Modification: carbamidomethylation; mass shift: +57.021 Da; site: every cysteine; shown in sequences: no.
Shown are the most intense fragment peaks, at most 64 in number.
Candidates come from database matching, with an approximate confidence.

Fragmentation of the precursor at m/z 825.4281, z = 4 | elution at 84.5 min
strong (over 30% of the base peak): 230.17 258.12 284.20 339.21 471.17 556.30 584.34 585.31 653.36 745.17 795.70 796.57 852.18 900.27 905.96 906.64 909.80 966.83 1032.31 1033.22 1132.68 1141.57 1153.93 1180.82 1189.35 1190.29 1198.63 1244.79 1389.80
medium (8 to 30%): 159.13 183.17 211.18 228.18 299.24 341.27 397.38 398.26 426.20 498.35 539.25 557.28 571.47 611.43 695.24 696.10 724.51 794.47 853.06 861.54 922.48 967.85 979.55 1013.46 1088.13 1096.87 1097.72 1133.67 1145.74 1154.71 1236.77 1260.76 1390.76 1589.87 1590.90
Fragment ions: {"284.20": "y2", "397.38": "y3", "498.35": "y4", "611.43": "y5", "724.51": "y6", "861.54": "y7", "1132.68": "y10", "1260.76": "y11", "1389.80": "y12", "745.17": "y13^2", "1589.87": "y14", "795.70": "y14^2", "852.18": "y15^2", "909.80": "y16^2", "966.83": "y17^2", "1032.31": "y18^2", "1096.87": "y19^2", "1153.93": "y20^2", "1189.35": "y21^2", "258.12": "b2", "584.34": "b6", "341.27": "b7^2", "794.47": "b8", "922.48": "b9", "1236.77": "b12", "230.17": "a2", "905.96": "b17^2 or y24^3", "159.13": "immonium W", "585.31": "b6 iso1", "1133.67": "y10 iso1", "1390.76": "y12 iso1", "1590.90": "y14 iso1"}
Call: WALGGVPLQANEMNDITVEQGTLHLLTLHK
Certainty: 90%
Mass error: -10.5 ppm; Bond coverage: 22 of 29; Organism: Homo sapiens; Measured neutral mass: 3297.683 Da

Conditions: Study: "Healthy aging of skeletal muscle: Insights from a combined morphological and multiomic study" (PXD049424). Organism: Homo sapiens. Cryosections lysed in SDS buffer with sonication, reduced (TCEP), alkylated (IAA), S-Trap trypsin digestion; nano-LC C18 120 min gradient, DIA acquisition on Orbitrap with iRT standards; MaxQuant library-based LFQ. Conditions of this sample: material: skeletal muscle biopsy; clinical group: healthy (no neuromuscular disorder); extract: whole tissue protein lysate, tryptic digest. Proteolysis: trypsin. MS/MS on Orbitrap Fusion Lumos, fragmentation by HCD. Low-resolution MS/MS; allow 0.5 m/z on fragment masses.